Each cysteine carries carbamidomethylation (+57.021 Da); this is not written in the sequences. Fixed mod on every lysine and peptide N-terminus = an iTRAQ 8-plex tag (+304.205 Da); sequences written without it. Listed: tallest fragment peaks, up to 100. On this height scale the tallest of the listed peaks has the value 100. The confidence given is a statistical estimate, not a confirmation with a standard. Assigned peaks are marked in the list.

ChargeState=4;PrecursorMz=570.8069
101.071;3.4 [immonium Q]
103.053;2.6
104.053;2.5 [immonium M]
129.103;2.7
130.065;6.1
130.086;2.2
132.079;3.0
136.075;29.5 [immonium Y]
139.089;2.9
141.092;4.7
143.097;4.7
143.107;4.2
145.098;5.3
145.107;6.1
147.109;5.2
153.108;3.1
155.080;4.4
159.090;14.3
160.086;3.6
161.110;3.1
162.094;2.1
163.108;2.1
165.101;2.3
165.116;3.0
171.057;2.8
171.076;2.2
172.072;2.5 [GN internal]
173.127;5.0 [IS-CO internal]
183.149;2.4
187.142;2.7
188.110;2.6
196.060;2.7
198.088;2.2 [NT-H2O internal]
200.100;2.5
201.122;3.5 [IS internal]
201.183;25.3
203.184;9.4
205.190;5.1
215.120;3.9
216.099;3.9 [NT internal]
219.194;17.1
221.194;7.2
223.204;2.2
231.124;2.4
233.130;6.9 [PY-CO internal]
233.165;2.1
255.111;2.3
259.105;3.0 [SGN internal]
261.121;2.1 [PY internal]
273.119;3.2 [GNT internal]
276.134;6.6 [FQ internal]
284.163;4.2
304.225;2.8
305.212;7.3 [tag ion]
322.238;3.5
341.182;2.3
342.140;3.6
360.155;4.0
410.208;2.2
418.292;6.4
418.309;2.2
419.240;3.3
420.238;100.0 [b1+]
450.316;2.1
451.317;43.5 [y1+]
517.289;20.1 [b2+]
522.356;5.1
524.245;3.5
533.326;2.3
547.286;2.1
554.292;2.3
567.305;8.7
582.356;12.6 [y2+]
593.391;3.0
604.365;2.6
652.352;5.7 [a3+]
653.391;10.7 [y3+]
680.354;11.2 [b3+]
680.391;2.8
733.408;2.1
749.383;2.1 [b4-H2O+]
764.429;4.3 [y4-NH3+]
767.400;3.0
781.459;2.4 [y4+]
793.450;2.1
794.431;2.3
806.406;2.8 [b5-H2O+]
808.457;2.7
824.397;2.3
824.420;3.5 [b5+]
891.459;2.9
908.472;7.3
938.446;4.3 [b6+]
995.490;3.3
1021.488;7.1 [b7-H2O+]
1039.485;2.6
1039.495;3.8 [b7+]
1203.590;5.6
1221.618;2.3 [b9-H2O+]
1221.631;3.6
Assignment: DPYSGNTISLFQAMK (prob. 99%)
Calculated mass: 2279.2081 Da | Mass error: -4.2 ppm | Bond coverage: 10 of 14 | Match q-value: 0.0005 | Source protein: Plectin (Plec, Q9QXS1) | Neutral mass: 2279.198 Da

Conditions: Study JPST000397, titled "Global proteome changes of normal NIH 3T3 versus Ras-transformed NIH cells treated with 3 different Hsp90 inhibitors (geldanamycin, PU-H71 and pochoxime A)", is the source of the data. The origin of the sample is Mus musculus. Recorded for this sample: material: cultured fibroblast cells; time: 24 h treatment; medium: DMEM with 10% fetal bovine serum; mixed in run: normal NIH-3T3 and Ras-transformed NIH-3T3 cells treated with vehicle (DMSO), geldanamycin, PU-H71 or pochoxime A. Proteins were cut into peptides with trypsin. The peptides were measured on TripleTOF 5600.